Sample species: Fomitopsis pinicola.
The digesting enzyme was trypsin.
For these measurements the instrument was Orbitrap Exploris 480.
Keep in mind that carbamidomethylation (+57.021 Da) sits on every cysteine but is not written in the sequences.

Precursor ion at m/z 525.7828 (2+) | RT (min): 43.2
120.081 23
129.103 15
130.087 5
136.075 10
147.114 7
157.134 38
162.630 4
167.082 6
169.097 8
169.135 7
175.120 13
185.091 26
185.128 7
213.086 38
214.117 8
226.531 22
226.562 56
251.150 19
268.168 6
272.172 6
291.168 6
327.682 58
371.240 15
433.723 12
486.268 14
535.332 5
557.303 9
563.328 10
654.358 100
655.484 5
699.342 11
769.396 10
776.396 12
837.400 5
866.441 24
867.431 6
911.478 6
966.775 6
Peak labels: 175.120 y1 +R; 272.172 y2 +P; 371.240 y3 +V; 486.268 y4 +D; 557.303 y5 +A; 654.358 y6 +P; 327.682 y6++; 866.441 y8 +PD; 433.723 y8++; 185.128 b2 +AL; 157.134 a2; 169.097 int(PA); 185.091 int(PD-CO); 213.086 int(PD)
Sequences that fit:
1) ALPDPADVPR | near certain, 99%
Modifications: none
Formula: C46H75N13O15
Calculated mass: 1049.5506 Da
Error: +0.5 ppm
Explained intensity: 58%
Bonds covered: 7 of 9
Order not shown by the fragments: A1-L2, P3-D4